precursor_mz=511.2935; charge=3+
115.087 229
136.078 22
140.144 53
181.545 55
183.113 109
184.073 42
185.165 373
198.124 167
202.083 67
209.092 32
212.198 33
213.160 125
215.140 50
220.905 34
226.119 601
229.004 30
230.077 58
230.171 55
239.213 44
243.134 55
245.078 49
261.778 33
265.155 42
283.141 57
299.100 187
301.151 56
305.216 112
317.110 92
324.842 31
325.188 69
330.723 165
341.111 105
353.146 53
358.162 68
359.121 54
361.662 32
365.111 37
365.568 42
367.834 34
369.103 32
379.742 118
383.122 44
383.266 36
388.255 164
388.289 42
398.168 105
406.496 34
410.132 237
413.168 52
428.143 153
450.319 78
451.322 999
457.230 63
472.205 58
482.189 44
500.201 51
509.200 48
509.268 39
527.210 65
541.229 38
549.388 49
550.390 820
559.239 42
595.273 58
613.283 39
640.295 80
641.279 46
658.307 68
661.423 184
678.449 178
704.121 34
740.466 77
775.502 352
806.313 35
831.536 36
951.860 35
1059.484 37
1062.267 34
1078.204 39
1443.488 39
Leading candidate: VLEDNSVPQVK(tmtpro)
P(correct): 0.99
Not ruled out: none in contention
Monoisotopic mass: 1530.8578 Da | Error: +0.6 ppm | Backbone bonds with an ion: 7 of 10 | Source protein: Pyruvate dehydrogenase E1 component subunit beta, mitochondrial (Pdhb, Q9D051) | Protein positions: 337-347 | Neutral mass: 1530.859 Da | Order not shown by the fragments: V1-L2, E3-D4, N5-S6
Ions assigned: 451.322 -> y1, 550.390 -> y2, 678.449 -> y3, 775.502 -> y4, 388.255 -> y4^2, 213.160 -> b2, 457.230 -> b4, 658.307 -> b6, 661.423 -> y3-NH3, 379.742 -> y4-NH3^2, 640.295 -> b6-H2O, 641.279 -> b6-NH3, 185.165 -> a2, 184.073 -> int. NS-H2O, 198.124 -> int. PQ-CO, 202.083 -> int. NS, 215.140 -> int. LE-CO, 226.119 -> int. PQ, 230.077 -> int. DN, 243.134 -> int. LE, 245.078 -> int. ED, 283.141 -> int. NSV-H2O, 299.100 -> int. DNS-H2O, 301.151 -> int. NSV, 317.110 -> int. DNS, 325.188 -> int. VPQ, 341.111 -> int. EDN-H2O, 358.162 -> int. LED, 359.121 -> int. EDN, 472.205 -> int. LEDN, 305.216 -> whole tag

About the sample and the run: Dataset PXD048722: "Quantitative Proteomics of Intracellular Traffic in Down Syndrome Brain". The specimen is from Mus musculus. The sample: strain: Ts65Dn x B6C3F1 offspring; material: cerebral cortex synaptic fraction; extract: Triton-insoluble synaptic fraction. Proteins were proteolysed with trypsin. Acquisition instrument: Orbitrap Fusion.